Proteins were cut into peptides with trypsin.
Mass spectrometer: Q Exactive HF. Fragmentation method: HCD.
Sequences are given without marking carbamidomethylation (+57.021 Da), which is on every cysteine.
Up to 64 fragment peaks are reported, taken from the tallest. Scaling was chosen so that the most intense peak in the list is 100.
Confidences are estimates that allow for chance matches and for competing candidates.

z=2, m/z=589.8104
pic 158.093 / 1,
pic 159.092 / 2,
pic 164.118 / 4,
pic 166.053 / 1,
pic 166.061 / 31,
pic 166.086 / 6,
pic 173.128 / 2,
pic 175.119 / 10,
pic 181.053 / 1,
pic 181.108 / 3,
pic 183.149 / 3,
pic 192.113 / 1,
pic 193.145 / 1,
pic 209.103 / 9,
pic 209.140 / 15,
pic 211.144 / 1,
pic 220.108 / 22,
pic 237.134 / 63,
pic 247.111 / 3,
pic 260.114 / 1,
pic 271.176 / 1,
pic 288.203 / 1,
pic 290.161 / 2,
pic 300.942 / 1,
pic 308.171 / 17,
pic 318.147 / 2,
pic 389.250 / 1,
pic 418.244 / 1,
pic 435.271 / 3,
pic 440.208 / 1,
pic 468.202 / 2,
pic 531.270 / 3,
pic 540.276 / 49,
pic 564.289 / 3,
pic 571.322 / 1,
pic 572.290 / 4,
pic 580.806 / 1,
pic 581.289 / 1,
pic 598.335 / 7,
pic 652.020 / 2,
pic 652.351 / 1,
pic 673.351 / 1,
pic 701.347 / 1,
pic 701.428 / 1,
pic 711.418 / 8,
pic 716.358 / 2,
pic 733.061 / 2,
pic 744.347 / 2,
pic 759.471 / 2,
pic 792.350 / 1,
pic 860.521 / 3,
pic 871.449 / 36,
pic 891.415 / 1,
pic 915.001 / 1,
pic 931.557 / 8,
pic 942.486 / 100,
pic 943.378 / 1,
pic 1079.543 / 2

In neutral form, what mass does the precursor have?
Evaluating 2 × (m/z − 1.00728) gives 1177.606 Da.

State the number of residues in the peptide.
Peptide length = 9 residues.

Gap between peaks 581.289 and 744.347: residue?
Subtraction gives 163.058, which matches the residue mass of tyrosine (Y) (163.063).

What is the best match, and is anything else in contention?
1. VHACLYFIR	0.99

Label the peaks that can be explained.
158.093 (y1-NH3); 175.119 (y1); 181.108 (int. HA-CO); 209.103 (int. HA); 209.140 (a2); 237.134 (b2); 271.176 (y2-NH3); 288.203 (y2); 290.161 (b3-H2O); 308.171 (b3); 418.244 (y3-NH3); 435.271 (y3); 440.208 (a4); 468.202 (b4); 540.276 (y8++); 580.806 (parent-H2O++); 581.289 (b5); 598.335 (y4); 711.418 (y5); 716.358 (a6); 744.347 (b6); 871.449 (y6); 891.415 (b7); 942.486 (y7); 1079.543 (y8)

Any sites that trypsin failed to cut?
Count: 0.